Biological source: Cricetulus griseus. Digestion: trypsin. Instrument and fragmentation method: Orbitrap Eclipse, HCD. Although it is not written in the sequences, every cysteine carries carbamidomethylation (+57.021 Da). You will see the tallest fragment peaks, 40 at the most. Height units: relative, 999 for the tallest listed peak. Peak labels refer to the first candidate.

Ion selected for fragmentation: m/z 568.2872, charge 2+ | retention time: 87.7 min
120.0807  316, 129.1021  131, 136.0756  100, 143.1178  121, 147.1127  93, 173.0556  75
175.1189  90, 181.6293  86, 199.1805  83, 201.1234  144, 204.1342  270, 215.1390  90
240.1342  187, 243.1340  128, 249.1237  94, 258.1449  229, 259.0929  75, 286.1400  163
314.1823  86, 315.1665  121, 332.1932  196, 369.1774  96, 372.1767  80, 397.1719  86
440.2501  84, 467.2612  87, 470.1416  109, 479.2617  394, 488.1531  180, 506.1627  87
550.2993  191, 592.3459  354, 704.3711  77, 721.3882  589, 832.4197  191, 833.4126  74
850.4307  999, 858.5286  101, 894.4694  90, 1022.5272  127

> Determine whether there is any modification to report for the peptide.
Yes, modified as follows: deamidation on N1.

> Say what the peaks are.
imm(F): 120.0807
y1-H2O+: 129.1021
y1+: 147.1127
b2+: 173.0556
y2+: 204.1342
int(IE-CO): 215.1390
int(IE): 243.1340
a3+: 258.1449
int(EE): 259.0929
b3+: 286.1400
y3-H2O+: 314.1823
y3-NH3+: 315.1665
y3+: 332.1932
int(IEE): 372.1767
b4-H2O+: 397.1719
y4+: 479.2617
y5+: 592.3459
y6+: 721.3882
y7-H2O+: 832.4197
y7+: 850.4307

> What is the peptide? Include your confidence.
N[Deamidated]GIEELFQGK (confidence 98%)

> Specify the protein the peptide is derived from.
Targeting protein for Xklp2 isoform X1 (Tpx2, A0A9J7G6C5), residues 49 to 58.

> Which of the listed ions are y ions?
y1, y2, y3, y4, y5, y6 and y7.

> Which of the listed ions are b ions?
b2 and b3.